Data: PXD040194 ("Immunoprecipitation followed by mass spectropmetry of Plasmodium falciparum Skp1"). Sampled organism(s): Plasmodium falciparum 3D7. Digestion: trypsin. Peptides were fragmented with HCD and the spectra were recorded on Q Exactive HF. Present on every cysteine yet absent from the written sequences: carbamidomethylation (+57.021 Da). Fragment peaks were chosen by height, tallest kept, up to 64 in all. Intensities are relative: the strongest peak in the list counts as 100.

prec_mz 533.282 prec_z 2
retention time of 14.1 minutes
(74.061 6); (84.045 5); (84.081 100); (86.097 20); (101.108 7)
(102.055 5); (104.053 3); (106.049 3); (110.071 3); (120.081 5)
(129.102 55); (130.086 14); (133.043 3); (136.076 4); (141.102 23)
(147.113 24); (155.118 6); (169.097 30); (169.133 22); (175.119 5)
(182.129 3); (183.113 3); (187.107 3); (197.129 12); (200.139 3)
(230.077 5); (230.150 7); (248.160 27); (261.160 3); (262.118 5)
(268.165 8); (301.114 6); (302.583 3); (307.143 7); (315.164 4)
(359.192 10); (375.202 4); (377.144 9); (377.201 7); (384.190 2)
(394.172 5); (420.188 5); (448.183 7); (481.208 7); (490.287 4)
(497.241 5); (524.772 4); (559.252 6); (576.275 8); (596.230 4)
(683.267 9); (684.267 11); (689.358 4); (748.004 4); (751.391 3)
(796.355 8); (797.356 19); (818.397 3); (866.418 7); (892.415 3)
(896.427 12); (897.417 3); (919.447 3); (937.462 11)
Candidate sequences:
1. KADNFIETK, very high, 99%
Calculated monoisotopic mass: 1064.5502 Da | Bonds covered: 7 of 8 | Organism: Plasmodium falciparum | Order not shown by the fragments: N4-F5
Assigned peaks:
74.061  immonium T
84.045  immonium E-18
84.081  immonium K-17
86.097  immonium L/I
101.108  a1
102.055  immonium E
120.081  immonium F
129.102  y1-18
130.086  y1-17
147.113  y1
182.129  b2-18
183.113  b2-17
200.139  b2
230.150  y2-18
248.160  y2
301.114  int ADN
315.164  b3
359.192  y3-18
375.202  int NFI
377.144  int DNF
377.201  y3
448.183  int ADNF
490.287  y4
524.772  parent-17^2
559.252  b5-17
576.275  b5
689.358  b6
751.391  y6
818.397  b7
866.418  y7
919.447  b8
937.462  y8